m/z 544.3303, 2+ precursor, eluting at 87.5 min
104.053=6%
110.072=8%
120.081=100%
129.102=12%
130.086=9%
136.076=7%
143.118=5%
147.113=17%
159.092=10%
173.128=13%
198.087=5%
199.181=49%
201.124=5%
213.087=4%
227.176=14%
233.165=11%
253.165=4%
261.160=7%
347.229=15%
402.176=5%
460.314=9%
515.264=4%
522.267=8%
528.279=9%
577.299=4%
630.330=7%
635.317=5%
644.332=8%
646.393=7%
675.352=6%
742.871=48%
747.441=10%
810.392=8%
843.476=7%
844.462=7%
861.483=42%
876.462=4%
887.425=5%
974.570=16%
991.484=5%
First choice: ILNTWISLK [99%]
Chemical formula: C52H86N12O13
Theoretical neutral mass: 1086.6437 Da
Cleavages seen: 7 of 8
From protein: Bifunctional phosphoribosylaminoimidazole carboxylase/phosphoribosylaminoimidazole succinocarboxamide synthetase (Paics, Q9DCL9)
Location: 406-414
Organism: Mus musculus
Measured neutral mass: 1086.646 Da
Specificity: one end was not made by the enzyme
Residues the ladder does not order: S7-L8
Annotation: 129.102 -> y1-H2O, 130.086 -> y1-NH3, 147.113 -> y1, 159.092 -> Imm-W, 173.128 -> int IS-CO, 199.181 -> a2, 201.124 -> int IS, 227.176 -> b2, 347.229 -> y3, 402.176 -> int NTW, 460.314 -> y4, 515.264 -> int LNTW, 646.393 -> y5, 747.441 -> y6, 843.476 -> y7-H2O, 844.462 -> y7-NH3, 861.483 -> y7, 974.570 -> y8

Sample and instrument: Taxonomy: Mus musculus. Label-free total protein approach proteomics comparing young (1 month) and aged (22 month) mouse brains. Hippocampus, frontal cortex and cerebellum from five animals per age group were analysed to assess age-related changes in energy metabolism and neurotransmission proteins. Sample details: strain: C57BL/10J; extract: SDS lysate, MED FASP LysC and trypsin digest. The digesting enzyme was trypsin. Acquisition: HCD on Q Exactive HF.